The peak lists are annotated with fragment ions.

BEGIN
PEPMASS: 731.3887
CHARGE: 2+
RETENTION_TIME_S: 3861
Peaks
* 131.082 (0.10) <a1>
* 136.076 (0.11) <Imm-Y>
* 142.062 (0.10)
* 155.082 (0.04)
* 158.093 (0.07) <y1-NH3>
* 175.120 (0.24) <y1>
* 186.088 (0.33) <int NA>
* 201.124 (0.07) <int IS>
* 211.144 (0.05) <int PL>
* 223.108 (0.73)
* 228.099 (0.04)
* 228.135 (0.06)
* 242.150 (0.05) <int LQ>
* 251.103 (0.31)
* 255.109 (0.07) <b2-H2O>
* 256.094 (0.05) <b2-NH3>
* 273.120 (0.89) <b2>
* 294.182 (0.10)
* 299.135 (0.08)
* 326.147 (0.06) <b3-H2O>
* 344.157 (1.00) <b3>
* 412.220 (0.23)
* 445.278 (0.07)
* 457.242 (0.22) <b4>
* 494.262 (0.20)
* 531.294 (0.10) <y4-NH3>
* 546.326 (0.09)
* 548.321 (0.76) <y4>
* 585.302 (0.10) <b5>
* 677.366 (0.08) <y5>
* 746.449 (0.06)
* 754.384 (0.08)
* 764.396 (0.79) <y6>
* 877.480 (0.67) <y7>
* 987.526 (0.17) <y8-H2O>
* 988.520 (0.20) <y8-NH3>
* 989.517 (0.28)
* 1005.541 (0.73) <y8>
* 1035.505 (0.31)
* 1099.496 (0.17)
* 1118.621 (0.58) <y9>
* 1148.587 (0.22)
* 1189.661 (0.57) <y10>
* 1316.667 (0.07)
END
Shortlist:
1. (+57.02)-TNALQISEPLYR, 65%
Observed mass: 1460.763 Da

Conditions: Sampled organism(s): Mus musculus. Conditions of this sample: material: soleus muscle fiber sarcoplasm, laser-microdissected; extract: tryptic digest. Proteolytic enzyme: trypsin. MS instrument: Q Exactive.